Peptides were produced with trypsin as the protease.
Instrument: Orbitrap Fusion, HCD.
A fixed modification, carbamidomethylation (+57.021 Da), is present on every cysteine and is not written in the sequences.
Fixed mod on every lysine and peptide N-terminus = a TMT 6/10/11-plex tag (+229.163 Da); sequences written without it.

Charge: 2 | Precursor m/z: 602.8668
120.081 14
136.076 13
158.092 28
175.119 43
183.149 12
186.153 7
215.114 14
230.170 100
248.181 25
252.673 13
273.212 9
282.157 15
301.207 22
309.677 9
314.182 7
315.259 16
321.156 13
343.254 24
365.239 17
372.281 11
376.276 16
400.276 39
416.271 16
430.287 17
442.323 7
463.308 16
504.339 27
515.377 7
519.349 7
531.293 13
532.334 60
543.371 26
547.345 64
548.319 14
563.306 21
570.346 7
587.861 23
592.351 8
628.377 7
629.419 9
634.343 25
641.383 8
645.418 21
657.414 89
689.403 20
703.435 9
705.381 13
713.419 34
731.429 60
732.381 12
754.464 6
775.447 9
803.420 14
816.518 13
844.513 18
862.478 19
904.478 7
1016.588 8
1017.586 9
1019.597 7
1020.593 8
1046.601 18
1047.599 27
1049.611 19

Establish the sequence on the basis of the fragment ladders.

Neutral mass 1203.719 Da (precursor m/z 602.8668, 2+).

y series, reading in from the C-terminus, initial value water plus a proton (19.018):
y1 175.119: +156.101 = R
y(n) 548.319: +373.200 = a gap of unknown composition
y(n) 775.447: +227.128 = possibly A + R, or L/I + N, or Q + V (order not shown)
y(n) 862.478: +87.031 = S
Spacing between the final y ion and MH+: 342.25 = L/I with the terminal +229.16

b series, read from the N-terminus, starting from a proton (1.007):
b1 343.254: +342.247 = L/I with the terminal +229.16
b2 430.287: +87.033 = S
b3 543.371: +113.084 = L/I
b4 657.414: +114.043 = N
b5 754.464: +97.050 = P
Gap from the last b ion to MH+ - H2O: 432.25 = a gap of unknown composition

From b 754.464, y 175.119 and the neutral mass: 276.15 = possibly L/I + Y (order not shown)

That gives LSLNP(276.15 Da)R; these steps do not settle the rest. Read L as L or I.

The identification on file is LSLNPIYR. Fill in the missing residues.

276.15 Da is IY, whose residues add up to 276.147.
The peptide's calculated mass is 1203.718 Da.

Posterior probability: 99%
Marked peaks:
175.119 → y1 +R
548.319 → y4 +PIY
775.447 → y6 +LN
862.478 → y7 +S
343.254 → b1 +L
430.287 → b2 +S
543.371 → b3 +L
657.414 → b4 +N
754.464 → b5 +P
158.092 → y1-17
321.156 → y2-17
531.293 → y4-17
315.259 → a1
515.377 → a3
629.419 → a4
136.076 → immonium Y
230.170 → intact tag